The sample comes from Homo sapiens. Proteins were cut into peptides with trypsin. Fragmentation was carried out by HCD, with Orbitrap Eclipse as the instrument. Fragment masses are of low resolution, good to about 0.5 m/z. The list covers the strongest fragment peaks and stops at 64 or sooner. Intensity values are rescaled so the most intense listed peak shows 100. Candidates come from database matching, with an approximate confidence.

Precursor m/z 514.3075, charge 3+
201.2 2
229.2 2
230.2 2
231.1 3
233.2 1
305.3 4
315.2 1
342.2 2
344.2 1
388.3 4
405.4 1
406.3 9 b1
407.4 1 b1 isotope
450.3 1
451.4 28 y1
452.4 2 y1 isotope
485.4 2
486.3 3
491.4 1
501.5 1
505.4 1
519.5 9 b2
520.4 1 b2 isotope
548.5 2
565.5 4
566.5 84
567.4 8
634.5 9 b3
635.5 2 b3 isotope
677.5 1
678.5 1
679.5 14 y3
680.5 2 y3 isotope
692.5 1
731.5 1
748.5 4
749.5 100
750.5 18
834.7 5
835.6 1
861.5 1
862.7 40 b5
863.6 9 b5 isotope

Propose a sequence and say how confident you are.
(+304.21)-TIDEVVEK(+304.21)
Probability: 90%

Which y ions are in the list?
y1 and y3.

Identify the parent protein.
Presequence protease, mitochondrial (PITRM1, Q5JRX3), residues 411 to 418.

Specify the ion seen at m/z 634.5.
That peak, m/z 634.5, is b3: the first 3 residues (TID), charge 1+.